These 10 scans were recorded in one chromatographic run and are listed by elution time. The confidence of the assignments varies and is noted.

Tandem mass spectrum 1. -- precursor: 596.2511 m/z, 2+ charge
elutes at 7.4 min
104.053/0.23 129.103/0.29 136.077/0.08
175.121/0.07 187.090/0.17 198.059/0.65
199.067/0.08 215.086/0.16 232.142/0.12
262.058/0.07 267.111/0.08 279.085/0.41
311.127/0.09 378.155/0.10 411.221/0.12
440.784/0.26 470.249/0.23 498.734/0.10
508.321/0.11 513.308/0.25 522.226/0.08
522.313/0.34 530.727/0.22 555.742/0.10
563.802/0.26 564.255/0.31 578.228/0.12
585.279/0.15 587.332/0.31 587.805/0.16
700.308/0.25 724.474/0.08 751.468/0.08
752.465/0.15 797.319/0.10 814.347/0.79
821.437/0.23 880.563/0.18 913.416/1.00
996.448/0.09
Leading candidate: MM[+15.9949]VNDDTHGR, 0.95
Share of listed intensity explained: 50% | Backbone bonds with an ion: 8 of 9 | Neutral mass: 1190.488 Da | Peptide ends: one end was not made by the enzyme
Peak labels:
104.053/0.23[imm M] 129.103/0.29[none] 136.077/0.08[none]
175.121/0.07[y1] 187.090/0.17[none] 198.059/0.65[none]
199.067/0.08[none] 215.086/0.16[b2-CH4SO] 232.142/0.12[y2]
262.058/0.07[none] 267.111/0.08[none] 279.085/0.41[b2]
311.127/0.09[none] 378.155/0.10[b3] 411.221/0.12[none]
440.784/0.26[none] 470.249/0.23[y4] 498.734/0.10[y9-CH4SO++]
508.321/0.11[none] 513.308/0.25[none] 522.226/0.08[y9-NH3++]
522.313/0.34[none] 530.727/0.22[y9++] 555.742/0.10[none]
563.802/0.26[none] 564.255/0.31[p-CH4SO++] 578.228/0.12[none]
585.279/0.15[y5] 587.332/0.31[none] 587.805/0.16[none]
700.308/0.25[y6] 724.474/0.08[none] 751.468/0.08[none]
752.465/0.15[none] 797.319/0.10[y7-NH3] 814.347/0.79[y7]
821.437/0.23[none] 880.563/0.18[none] 913.416/1.00[y8]
996.448/0.09[none]

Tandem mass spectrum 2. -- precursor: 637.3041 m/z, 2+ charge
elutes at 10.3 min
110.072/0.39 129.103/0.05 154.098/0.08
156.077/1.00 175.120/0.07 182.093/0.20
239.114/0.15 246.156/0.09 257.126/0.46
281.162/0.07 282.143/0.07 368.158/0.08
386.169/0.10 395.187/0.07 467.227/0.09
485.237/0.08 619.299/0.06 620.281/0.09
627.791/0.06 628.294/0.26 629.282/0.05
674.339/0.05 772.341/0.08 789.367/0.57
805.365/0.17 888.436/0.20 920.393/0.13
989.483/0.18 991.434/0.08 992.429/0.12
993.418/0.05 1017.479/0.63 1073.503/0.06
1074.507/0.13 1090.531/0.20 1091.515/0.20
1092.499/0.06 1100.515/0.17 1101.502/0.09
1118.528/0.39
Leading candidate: RQFGGQDVETH, 0.99
Share of listed intensity explained: 73% | Backbone bonds with an ion: 5 of 10 | Protein match: Heat induced stress protein YflT (SAMN02745219_03046, A0A1M6L476) | Protein positions: 151-161 | Neutral mass: 1272.594 Da | Peptide ends: one end was not made by the enzyme
Peak labels:
110.072/0.39[imm H] 129.103/0.05[none] 154.098/0.08[none]
156.077/1.00[y1] 175.120/0.07[none] 182.093/0.20[none]
239.114/0.15[y2-H2O] 246.156/0.09[none] 257.126/0.46[y2]
281.162/0.07[none] 282.143/0.07[none] 368.158/0.08[y3-H2O]
386.169/0.10[y3] 395.187/0.07[b7++] 467.227/0.09[y4-H2O]
485.237/0.08[y4] 619.299/0.06[none] 620.281/0.09[none]
627.791/0.06[none] 628.294/0.26[p-H2O++] 629.282/0.05[none]
674.339/0.05[b6] 772.341/0.08[b7-NH3] 789.367/0.57[b7]
805.365/0.17[none] 888.436/0.20[b8] 920.393/0.13[none]
989.483/0.18[a9] 991.434/0.08[none] 992.429/0.12[none]
993.418/0.05[none] 1017.479/0.63[b9] 1073.503/0.06[none]
1074.507/0.13[none] 1090.531/0.20[a10] 1091.515/0.20[none]
1092.499/0.06[none] 1100.515/0.17[b10-H2O] 1101.502/0.09[b10-NH3]
1118.528/0.39[b10]

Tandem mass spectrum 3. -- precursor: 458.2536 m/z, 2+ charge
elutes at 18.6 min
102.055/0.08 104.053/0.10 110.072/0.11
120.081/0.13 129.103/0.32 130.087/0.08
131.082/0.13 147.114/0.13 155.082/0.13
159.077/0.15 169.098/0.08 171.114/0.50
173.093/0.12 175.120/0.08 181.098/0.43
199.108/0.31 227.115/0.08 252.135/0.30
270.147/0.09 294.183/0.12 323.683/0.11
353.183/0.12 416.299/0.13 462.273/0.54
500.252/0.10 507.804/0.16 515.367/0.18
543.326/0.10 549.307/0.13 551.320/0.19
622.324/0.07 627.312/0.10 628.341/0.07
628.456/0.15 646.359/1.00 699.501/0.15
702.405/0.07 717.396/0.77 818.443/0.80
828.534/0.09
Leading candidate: PTAPSPAFK, 0.99
Share of listed intensity explained: 75% | Backbone bonds with an ion: 7 of 8 | Protein match: Glutamyl-tRNA(Gln) amidotransferase subunit A (gatA, A0A1M6ITT8) | Protein positions: 403-411 | Neutral mass: 914.493 Da | Peptide ends: one end was not made by the enzyme
Peak labels:
102.055/0.08[none] 104.053/0.10[none] 110.072/0.11[none]
120.081/0.13[imm F] 129.103/0.32[y1-H2O] 130.087/0.08[y1-NH3]
131.082/0.13[none] 147.114/0.13[y1] 155.082/0.13[int(TA-H2O)]
159.077/0.15[none] 169.098/0.08[int(AP)] 171.114/0.50[a2]
173.093/0.12[int(TA)] 175.120/0.08[none] 181.098/0.43[b2-H2O]
199.108/0.31[b2] 227.115/0.08[none] 252.135/0.30[b3-H2O]
270.147/0.09[b3] 294.183/0.12[y2] 323.683/0.11[y6++]
353.183/0.12[int(APSP)] 416.299/0.13[none] 462.273/0.54[y4]
500.252/0.10[int(PSPAF)] 507.804/0.16[none] 515.367/0.18[none]
543.326/0.10[none] 549.307/0.13[y5] 551.320/0.19[none]
622.324/0.07[b7] 627.312/0.10[none] 628.341/0.07[none]
628.456/0.15[none] 646.359/1.00[y6] 699.501/0.15[none]
702.405/0.07[none] 717.396/0.77[y7] 818.443/0.80[y8]
828.534/0.09[none]

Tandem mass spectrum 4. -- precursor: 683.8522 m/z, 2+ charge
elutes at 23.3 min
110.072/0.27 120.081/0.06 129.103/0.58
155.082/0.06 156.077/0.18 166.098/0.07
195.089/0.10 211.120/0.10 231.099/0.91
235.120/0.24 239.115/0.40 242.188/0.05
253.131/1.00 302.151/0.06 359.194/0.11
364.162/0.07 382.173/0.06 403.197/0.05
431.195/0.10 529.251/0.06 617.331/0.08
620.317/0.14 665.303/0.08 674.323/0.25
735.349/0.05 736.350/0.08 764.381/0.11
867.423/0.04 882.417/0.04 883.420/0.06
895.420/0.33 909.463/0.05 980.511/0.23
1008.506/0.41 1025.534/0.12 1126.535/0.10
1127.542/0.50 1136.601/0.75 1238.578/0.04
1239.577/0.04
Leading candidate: MERTFVMIKPD, 0.99
Share of listed intensity explained: 38% | Backbone bonds with an ion: 5 of 10 | Protein match: Nucleoside diphosphate kinase (ndk, A0A1M6DXY8) | Protein positions: 1-11 | Neutral mass: 1365.690 Da | Peptide ends: one end was not made by the enzyme
Peak labels:
110.072/0.27[none] 120.081/0.06[imm F] 129.103/0.58[none]
155.082/0.06[none] 156.077/0.18[none] 166.098/0.07[none]
195.089/0.10[none] 211.120/0.10[none] 231.099/0.91[y2]
235.120/0.24[none] 239.115/0.40[none] 242.188/0.05[none]
253.131/1.00[none] 302.151/0.06[none] 359.194/0.11[y3]
364.162/0.07[none] 382.173/0.06[none] 403.197/0.05[none]
431.195/0.10[none] 529.251/0.06[none] 617.331/0.08[b10++]
620.317/0.14[none] 665.303/0.08[none] 674.323/0.25[none]
735.349/0.05[none] 736.350/0.08[none] 764.381/0.11[b6]
867.423/0.04[a7] 882.417/0.04[none] 883.420/0.06[none]
895.420/0.33[b7] 909.463/0.05[none] 980.511/0.23[a8]
1008.506/0.41[b8] 1025.534/0.12[none] 1126.535/0.10[none]
1127.542/0.50[none] 1136.601/0.75[b9] 1238.578/0.04[none]
1239.577/0.04[none]

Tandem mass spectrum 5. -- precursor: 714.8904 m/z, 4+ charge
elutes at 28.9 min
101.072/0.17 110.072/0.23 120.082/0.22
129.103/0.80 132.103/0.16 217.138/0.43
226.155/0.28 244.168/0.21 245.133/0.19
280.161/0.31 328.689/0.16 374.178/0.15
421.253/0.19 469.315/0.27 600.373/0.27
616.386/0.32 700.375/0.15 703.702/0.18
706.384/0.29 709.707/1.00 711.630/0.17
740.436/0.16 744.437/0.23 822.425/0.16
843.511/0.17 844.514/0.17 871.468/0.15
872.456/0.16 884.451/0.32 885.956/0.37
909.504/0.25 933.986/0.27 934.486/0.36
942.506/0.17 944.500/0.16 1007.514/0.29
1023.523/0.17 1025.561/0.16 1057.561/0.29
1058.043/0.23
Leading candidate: none found
Neutral mass: 2855.532 Da

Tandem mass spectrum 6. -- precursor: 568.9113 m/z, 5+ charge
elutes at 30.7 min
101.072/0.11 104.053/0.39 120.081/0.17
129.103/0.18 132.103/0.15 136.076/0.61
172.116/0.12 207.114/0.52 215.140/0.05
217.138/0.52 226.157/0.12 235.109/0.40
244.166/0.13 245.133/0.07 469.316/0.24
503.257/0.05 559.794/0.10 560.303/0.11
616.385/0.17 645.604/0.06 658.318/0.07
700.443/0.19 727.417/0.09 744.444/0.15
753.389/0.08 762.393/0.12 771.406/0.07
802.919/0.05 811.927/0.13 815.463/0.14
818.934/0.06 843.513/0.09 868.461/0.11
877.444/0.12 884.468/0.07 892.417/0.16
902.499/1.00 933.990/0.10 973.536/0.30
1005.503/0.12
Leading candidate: no peptide assigned
Neutral mass: 2839.520 Da

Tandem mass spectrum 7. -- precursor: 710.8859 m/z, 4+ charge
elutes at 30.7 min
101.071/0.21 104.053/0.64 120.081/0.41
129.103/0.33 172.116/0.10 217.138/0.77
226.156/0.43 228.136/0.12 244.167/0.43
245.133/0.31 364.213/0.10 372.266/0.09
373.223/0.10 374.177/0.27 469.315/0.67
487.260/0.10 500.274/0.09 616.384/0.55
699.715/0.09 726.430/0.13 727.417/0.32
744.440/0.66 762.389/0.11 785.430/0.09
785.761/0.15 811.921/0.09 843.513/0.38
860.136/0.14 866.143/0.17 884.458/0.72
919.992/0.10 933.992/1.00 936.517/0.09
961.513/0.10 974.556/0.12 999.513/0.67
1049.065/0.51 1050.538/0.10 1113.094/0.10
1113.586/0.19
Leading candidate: unidentified
Neutral mass: 2839.514 Da

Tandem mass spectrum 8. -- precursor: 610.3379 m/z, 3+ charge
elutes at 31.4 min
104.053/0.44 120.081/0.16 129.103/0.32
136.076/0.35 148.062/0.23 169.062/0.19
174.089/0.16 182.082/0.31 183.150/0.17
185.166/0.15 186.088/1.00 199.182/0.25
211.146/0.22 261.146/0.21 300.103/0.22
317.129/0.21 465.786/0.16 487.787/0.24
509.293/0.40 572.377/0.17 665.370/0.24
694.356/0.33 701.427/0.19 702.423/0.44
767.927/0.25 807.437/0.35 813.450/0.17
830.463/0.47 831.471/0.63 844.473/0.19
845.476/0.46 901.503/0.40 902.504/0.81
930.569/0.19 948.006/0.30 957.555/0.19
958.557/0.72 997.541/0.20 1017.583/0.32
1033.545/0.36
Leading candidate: LQKAGLAN[+0.9840]MAEEALAGLK, 0.35; else LQ[+0.9840]KAGLANMAEEALAGLK, 0.20
Neutral mass: 1827.992 Da
Peak labels, assuming the first:
104.053/0.44[imm M] 120.081/0.16[none] 129.103/0.32[y1-H2O]
136.076/0.35[none] 148.062/0.23[none] 169.062/0.19[none]
174.089/0.16[none] 182.082/0.31[none] 183.150/0.17[none]
185.166/0.15[none] 186.088/1.00[none] 199.182/0.25[none]
211.146/0.22[none] 261.146/0.21[none] 300.103/0.22[none]
317.129/0.21[none] 465.786/0.16[none] 487.787/0.24[none]
509.293/0.40[none] 572.377/0.17[y6] 665.370/0.24[none]
694.356/0.33[none] 701.427/0.19[y7] 702.423/0.44[none]
767.927/0.25[none] 807.437/0.35[none] 813.450/0.17[y8-NH3]
830.463/0.47[y8] 831.471/0.63[none] 844.473/0.19[none]
845.476/0.46[none] 901.503/0.40[y9] 902.504/0.81[none]
930.569/0.19[none] 948.006/0.30[none] 957.555/0.19[none]
958.557/0.72[none] 997.541/0.20[none] 1017.583/0.32[none]
1033.545/0.36[none]

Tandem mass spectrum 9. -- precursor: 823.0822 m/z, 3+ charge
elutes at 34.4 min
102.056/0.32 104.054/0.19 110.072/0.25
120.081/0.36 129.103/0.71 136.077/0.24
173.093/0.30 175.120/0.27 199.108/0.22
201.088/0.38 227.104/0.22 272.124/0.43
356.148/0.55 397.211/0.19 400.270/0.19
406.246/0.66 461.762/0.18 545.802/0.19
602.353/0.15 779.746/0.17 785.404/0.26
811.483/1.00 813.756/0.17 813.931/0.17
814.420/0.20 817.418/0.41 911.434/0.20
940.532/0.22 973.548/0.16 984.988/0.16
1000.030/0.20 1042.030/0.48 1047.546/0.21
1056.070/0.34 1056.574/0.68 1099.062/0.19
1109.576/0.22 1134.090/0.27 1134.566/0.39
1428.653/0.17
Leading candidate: AEAINFDQIFEGAVEPGKEPKR with a sodium ion in place of a proton (+21.982 Da); the site is not settled, 0.40
Neutral mass: 2466.225 Da
Peak labels:
102.056/0.32[imm E] 104.054/0.19[none] 110.072/0.25[none]
120.081/0.36[imm F] 129.103/0.71[none] 136.077/0.24[none]
173.093/0.30[a2] 175.120/0.27[y1] 199.108/0.22[int(EP-CO)]
201.088/0.38[b2] 227.104/0.22[int(EP)] 272.124/0.43[b3]
356.148/0.55[none] 397.211/0.19[int(AVEP)] 400.270/0.19[y3]
406.246/0.66[y7++] 461.762/0.18[y8-H2O++] 545.802/0.19[none]
602.353/0.15[none] 779.746/0.17[none] 785.404/0.26[none]
811.483/1.00[y7] 813.756/0.17[none] 813.931/0.17[none]
814.420/0.20[none] 817.418/0.41[p-NH3+++] 911.434/0.20[none]
940.532/0.22[y8] 973.548/0.16[none] 984.988/0.16[y17++]
1000.030/0.20[none] 1042.030/0.48[y18++] 1047.546/0.21[none]
1056.070/0.34[none] 1056.574/0.68[none] 1099.062/0.19[none]
1109.576/0.22[none] 1134.090/0.27[y20++] 1134.566/0.39[none]
1428.653/0.17[b13]

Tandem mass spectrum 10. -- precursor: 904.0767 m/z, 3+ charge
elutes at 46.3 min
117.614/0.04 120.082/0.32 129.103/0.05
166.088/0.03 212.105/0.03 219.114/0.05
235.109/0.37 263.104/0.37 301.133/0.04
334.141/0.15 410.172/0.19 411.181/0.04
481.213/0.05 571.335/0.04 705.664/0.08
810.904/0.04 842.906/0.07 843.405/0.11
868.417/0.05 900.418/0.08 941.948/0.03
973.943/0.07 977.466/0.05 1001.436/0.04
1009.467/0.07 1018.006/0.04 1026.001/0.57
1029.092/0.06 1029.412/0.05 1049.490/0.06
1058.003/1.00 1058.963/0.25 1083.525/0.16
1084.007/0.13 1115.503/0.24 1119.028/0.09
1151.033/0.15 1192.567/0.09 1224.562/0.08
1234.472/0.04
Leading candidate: DFFADPAFDQARQM[+15.9949]ANEIASYMR, 0.55; else DFFADPAFDQARQMANEIASYM[+15.9949]R, 0.30
Same sequence; the site is what is uncertain.
Protein match: Fructose-1,6-bisphosphate aldolase/phosphatase (fbp, A0A1M6EZI1) | Protein positions: 307-329 | Neutral mass: 2709.208 Da
Peak labels, assuming the first:
117.614/0.04[none] 120.082/0.32[imm F] 129.103/0.05[none]
166.088/0.03[none] 212.105/0.03[none] 219.114/0.05[int(FA)]
235.109/0.37[a2] 263.104/0.37[b2] 301.133/0.04[none]
334.141/0.15[int(FAD)] 410.172/0.19[b3] 411.181/0.04[none]
481.213/0.05[b4] 571.335/0.04[none] 705.664/0.08[none]
810.904/0.04[y14-CH4SO++] 842.906/0.07[y14++] 843.405/0.11[y14++ M+1]
868.417/0.05[y15-CH4SO++] 900.418/0.08[y15++] 941.948/0.03[y16-CH4SO++]
973.943/0.07[y16++] 977.466/0.05[y17-CH4SO++] 1001.436/0.04[none]
1009.467/0.07[y17++] 1018.006/0.04[none] 1026.001/0.57[y18-CH4SO++]
1029.092/0.06[none] 1029.412/0.05[none] 1049.490/0.06[y18-NH3++]
1058.003/1.00[y18++] 1058.963/0.25[none] 1083.525/0.16[none]
1084.007/0.13[none] 1115.503/0.24[y19++] 1119.028/0.09[y20-CH4SO++]
1151.033/0.15[y20++] 1192.567/0.09[y21-CH4SO++] 1224.562/0.08[y21++]
1234.472/0.04[none]

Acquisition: Biological source: Desulfofundulus sp. TPOSR. Cell pellets sonicated in Tris-HCl, reduced (DTT), denatured (urea), alkylated (acrylamide), protein aggregation capture on magnetic beads, trypsin digestion, C8 cleanup; nanoLC C18 50 min gradient, Orbitrap Exploris 480 MS/MS, label-free quantification. Sample details: strain: TPOSR (DSM 110707); genome: GCF_011393055.1; material: cells; treatment: methanol (20 mM) as electron donor; time: mid-exponential phase. Enzymatic digestion was performed using trypsin. The fragmentation method was HCD, and the measurements were made on Orbitrap Exploris 480.